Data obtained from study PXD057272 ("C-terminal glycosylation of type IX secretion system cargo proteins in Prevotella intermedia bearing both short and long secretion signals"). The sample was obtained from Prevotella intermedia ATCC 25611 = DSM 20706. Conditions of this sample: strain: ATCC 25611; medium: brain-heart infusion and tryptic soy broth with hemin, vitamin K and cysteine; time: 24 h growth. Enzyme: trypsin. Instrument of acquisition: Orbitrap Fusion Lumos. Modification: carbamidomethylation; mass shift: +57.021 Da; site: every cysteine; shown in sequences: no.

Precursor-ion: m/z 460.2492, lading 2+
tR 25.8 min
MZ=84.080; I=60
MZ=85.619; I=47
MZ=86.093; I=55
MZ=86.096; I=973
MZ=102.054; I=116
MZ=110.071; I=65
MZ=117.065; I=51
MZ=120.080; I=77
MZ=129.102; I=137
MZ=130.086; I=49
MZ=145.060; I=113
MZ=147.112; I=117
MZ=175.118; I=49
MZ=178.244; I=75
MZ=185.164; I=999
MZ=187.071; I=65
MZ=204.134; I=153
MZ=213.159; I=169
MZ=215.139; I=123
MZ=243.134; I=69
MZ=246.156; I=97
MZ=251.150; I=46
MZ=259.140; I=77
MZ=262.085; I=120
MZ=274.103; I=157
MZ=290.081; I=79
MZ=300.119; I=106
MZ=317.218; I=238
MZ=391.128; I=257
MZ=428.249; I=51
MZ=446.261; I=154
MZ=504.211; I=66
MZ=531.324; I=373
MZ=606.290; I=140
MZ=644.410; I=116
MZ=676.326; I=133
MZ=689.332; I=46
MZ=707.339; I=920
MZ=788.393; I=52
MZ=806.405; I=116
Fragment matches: imm K-NH3 = 84.08, imm L/I = 86.10, imm E = 102.05, y1-H2O = 129.10, y1-NH3 = 130.09, y1 = 147.11, a2 = 185.16, y2 = 204.13, b2 = 213.16, int. EL-CO = 215.14, int. EL = 243.13, int. TC = 262.09, int. CE = 290.08, y3 = 317.22, int. TCE = 391.13, y4-H2O = 428.25, y4 = 446.26, int. TCEL = 504.21, y5 = 606.29, y6-H2O = 689.33, y6 = 707.34, y7-H2O = 788.39, y7 = 806.41
Best hit: LVTCELGK
Assignment confidence: 99%
Lower-ranked matches: n/a
Modified residues: only the fixed ones | Calculated monoisotopic mass: 918.4845 Da | Precursor mass error: -0.7 ppm | Cleavages seen: 7 of 7 | Measured neutral mass: 918.484 Da